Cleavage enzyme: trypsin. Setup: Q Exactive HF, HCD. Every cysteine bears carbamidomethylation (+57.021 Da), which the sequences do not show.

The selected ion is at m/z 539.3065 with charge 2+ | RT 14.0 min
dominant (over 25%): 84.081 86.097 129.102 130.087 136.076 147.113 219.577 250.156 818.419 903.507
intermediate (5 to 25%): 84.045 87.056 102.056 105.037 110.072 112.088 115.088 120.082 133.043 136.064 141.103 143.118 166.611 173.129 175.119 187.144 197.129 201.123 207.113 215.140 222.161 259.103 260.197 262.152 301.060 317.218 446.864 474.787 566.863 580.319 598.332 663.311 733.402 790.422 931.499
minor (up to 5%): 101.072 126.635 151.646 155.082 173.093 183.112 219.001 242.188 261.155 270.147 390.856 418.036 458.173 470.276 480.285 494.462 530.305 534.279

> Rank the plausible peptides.
ELRAQYGIK
Estimated confidence: 99%
Alternatives: none close

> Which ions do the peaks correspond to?
* 147.113 = y1
* 260.197 = y2
* 317.218 = y3
* 480.285 = y4
* 474.787 = y8²⁺
* 470.276 = b4
* 598.332 = b5
* 818.419 = b7
* 931.499 = b8
* 129.102 = y1-H2O
* 130.087 = y1-NH3
* 242.188 = y2-H2O
* 580.319 = b5-H2O
* 102.056 = a1
* 215.140 = a2
* 790.422 = a7
* 903.507 = a8
* 530.305 = parent-H2O²⁺
* 84.045 = imm(E-H2O)
* 84.081 = imm(K-NH3)
* 86.097 = imm(L/I)
* 101.072 = imm(Q)
* 112.088 = imm(R-NH3)
* 136.076 = imm(Y)

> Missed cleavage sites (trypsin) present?
The chain stayed uncut after R3, which makes 1.

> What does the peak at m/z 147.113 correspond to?
At m/z 147.113: y1, corresponding to the last residue (K), charge 1+.